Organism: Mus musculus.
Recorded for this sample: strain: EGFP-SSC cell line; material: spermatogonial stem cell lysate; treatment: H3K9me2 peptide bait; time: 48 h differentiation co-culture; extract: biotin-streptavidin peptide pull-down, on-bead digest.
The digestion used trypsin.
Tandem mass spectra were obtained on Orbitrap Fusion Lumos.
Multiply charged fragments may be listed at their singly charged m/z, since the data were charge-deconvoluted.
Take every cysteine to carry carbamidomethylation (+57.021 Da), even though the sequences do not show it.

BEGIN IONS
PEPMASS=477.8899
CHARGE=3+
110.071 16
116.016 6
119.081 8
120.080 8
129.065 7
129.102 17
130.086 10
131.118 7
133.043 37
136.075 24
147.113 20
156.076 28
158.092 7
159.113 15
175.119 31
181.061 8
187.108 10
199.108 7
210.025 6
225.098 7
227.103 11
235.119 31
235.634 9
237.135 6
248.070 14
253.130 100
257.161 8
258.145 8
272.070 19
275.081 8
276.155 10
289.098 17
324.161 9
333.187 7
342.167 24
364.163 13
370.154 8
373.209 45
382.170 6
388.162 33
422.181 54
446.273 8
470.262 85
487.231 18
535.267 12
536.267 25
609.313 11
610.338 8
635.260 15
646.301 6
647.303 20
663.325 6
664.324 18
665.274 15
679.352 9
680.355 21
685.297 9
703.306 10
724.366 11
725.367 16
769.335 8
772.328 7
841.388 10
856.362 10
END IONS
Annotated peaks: 110.071 imm(H) | 129.102 y1-18 | 130.086 y1-17 | 133.043 imm(C(cam)) | 136.075 imm(Y) | 147.113 y1 | 187.108 y3^2+ | 235.634 y4^2+ | 258.145 y2-18 | 276.155 y2 | 370.154 b3-18 | 373.209 y3 | 388.162 b3 | 470.262 y4 | 487.231 b4 | 685.297 b6-18 | 703.306 b6
Likeliest peptide: YSHVSECVPPEK, probability 99%
Modifications: only the fixed ones
Molecular formula: C62H94N16O21S
Error: -1.5 ppm
Matched intensity: 34%
Bonds covered: 7 of 11
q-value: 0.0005
Protein: Protein RRP5 homolog (Pdcd11, Q6NS46)
Order not fixed by the main ion series: Y1-H3, S5-E6, C7-V8